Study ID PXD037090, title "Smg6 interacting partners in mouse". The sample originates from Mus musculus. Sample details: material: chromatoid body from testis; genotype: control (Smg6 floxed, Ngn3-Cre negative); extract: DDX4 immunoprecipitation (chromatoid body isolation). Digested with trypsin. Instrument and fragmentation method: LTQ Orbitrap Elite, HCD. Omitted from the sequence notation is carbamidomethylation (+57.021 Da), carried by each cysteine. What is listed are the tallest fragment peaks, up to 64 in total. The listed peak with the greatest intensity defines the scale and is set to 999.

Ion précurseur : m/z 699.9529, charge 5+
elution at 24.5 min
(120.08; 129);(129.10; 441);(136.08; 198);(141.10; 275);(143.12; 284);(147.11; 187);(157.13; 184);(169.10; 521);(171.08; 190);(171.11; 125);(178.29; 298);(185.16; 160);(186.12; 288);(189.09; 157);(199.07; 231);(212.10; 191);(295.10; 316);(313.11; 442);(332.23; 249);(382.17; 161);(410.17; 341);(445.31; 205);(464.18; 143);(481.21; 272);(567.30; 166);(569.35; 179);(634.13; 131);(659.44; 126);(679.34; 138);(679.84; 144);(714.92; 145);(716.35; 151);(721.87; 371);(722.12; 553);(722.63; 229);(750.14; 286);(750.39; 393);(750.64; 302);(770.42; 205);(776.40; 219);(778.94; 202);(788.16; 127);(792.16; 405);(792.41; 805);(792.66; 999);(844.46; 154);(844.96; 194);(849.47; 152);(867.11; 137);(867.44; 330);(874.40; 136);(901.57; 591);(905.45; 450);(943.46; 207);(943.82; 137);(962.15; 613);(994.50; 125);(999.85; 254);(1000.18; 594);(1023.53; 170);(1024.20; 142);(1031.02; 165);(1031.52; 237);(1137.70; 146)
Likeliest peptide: ESNPALGIDCLHKGSNDMQYQHVIETLIGKK
Chance of being right: 0.99
Chemical formula: C150H243N43O49S2; Calculated monoisotopic mass: 3494.7286 Da; Source protein: T-complex protein 1 subunit epsilon (Cct5, P80316); Protein positions: 484-514; Taxon: Mus musculus; Measured neutral mass: 3494.728 Da
Fragment matches:
y1-H2O	129.10
immonium Y	136.08
y1	147.11
a2	189.09
b2-H2O	199.07
b3-H2O	313.11
y3	332.23
b4-H2O	410.17
y4	445.31
b5-H2O	481.21
y10++	569.35
y6	659.44
y12++	714.92
y13-NH3++	770.42
y13++	778.94
y14++	844.46
y14++ isotope	844.96
y22+++	867.11
y22+++ isotope	867.44
y8	901.57
y23+++	905.45
y25+++	962.15
y26+++	999.85
y27+++	1023.53
y18++	1031.02
y18++ isotope	1031.52
y10	1137.70